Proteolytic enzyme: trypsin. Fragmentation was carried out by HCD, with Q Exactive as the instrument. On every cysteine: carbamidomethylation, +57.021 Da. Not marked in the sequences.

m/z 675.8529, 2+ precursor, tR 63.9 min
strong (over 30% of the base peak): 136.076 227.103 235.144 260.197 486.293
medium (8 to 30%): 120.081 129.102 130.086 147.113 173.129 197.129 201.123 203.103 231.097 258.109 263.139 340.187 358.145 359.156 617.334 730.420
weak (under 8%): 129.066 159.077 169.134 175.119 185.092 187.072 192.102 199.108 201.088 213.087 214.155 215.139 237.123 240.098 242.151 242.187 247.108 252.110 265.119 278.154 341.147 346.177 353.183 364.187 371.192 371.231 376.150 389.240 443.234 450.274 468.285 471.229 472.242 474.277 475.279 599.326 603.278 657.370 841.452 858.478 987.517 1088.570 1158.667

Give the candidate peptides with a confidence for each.
VYTEQIMPELK
Estimated probability: 0.99

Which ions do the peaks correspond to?
imm(Y) = 136.076, y4 = 486.293, a2 = 235.144, y2 = 260.197, internal-PE = 227.103, y1-H2O = 129.102, y5 = 617.334, internal-TEQ = 359.156, internal-PEL = 340.187, b2 = 263.139, y1 = 147.113, internal-EQ = 258.109, internal-TE = 231.097, internal-TE-CO = 203.103, y1-NH3 = 130.086, internal-MPE = 358.145, y6 = 730.420, internal-TEQI = 472.242, internal-YT = 265.119, internal-YT-H2O = 247.108, internal-PE-CO = 199.108, y7-NH3 = 841.452, y9 = 1088.570, internal-TE-H2O = 213.087, b3-H2O = 346.177, internal-EQ-H2O = 240.098, internal-QI = 242.151, y2-H2O = 242.187, internal-EQI-H2O = 353.183, y3-H2O = 371.231, internal-YT-CO = 237.123, y7 = 858.478, y8 = 987.517, internal-IMPE = 471.229, internal-EQI = 371.192, b3 = 364.187, internal-QI-CO = 214.155, y3 = 389.240, y4-H2O = 468.285, internal-TEQ-H2O = 341.147, y5-H2O = 599.326, b5-H2O = 603.278

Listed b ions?
b2 and b3.

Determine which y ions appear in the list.
y1, y2, y3, y4, y5, y6, y7, y8 and y9.